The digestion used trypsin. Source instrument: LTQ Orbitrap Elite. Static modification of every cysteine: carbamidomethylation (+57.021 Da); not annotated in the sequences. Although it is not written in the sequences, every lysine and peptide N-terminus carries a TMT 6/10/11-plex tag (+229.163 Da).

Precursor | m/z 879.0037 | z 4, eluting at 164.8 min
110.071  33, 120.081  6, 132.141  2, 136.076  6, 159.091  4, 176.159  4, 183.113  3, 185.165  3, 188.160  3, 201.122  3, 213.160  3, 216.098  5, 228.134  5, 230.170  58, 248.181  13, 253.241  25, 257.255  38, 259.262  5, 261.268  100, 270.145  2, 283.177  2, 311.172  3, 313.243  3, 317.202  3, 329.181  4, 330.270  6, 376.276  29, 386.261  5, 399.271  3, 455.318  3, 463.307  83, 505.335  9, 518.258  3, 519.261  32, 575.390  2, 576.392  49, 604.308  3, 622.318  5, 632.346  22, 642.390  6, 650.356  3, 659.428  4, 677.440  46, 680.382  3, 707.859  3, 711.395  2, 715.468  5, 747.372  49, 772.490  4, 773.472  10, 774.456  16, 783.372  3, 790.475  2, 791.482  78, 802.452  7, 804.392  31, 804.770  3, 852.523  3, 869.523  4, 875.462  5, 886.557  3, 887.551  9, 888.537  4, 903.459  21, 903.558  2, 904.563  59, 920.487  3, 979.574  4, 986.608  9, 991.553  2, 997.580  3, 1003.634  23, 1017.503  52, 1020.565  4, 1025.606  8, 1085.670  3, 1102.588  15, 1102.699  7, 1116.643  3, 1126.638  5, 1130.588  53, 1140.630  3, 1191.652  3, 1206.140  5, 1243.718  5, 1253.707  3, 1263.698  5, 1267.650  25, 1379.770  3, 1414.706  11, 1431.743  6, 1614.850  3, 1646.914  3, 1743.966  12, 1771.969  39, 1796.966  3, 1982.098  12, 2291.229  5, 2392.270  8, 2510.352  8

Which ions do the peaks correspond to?
376.276: y1 +K, 463.307: y2 +S, 576.392: y3 +L, 677.440: y4 +T, 791.482: y5 +N, 904.563: y6 +L, 1003.634: y7 +V, 1102.699: y8 +V, 317.202: b1 +S, 519.261: b3 +SD, 632.346: b4 +I, 747.372: b5 +N(deam), 804.392: b6 +G, 903.459: b7 +V, 1017.503: b8 +N, 1130.588: b9 +L, 1267.650: b10 +H, 1414.706: b11 +F, 707.859: b11 2+, 1771.969: b12 +K, 1982.098: b14 +PI, 991.553: b14 2+, 680.382: b15 3+ +G, 1206.140: b19 2+, 2510.352: b20 +V, 659.428: y4-H2O, 773.472: y5-H2O, 774.456: y5-NH3, 886.557: y6-H2O, 986.608: y7-NH3, 1085.670: y8-NH3, 875.462: a7, 1102.588: a9, 1743.966: a12, 183.113: int. TV-H2O, 185.165: int. VL-CO, 201.122: int. TV, 213.160: int. VL, 216.098: int. NT, 228.134: int. NL, 311.172: int. LNT-H2O, 329.181: int. LNT, 455.318: int. KP, 505.335: int. FK, 642.390: int. HFK, 715.468: int. FKPI, 110.071: H immonium, 120.081: F immonium, 230.170: tag ion

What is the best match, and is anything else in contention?
SSDIN(deam)GVNLHFKPIGPSSTVVLNTLSK (high)

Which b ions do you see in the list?
b1, b3, b4, b5, b6, b7, b8, b9, b10, b11, b12, b14, b15, b19 and b20.

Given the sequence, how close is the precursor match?
Error in ppm: 0.0 (calculated m/z 879.0037).

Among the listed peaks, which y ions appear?
y1, y2, y3, y4, y5, y6, y7 and y8.

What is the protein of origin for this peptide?
Galectin (MGAL_10B009328, A0A8B6G7F6), residues 67 to 93.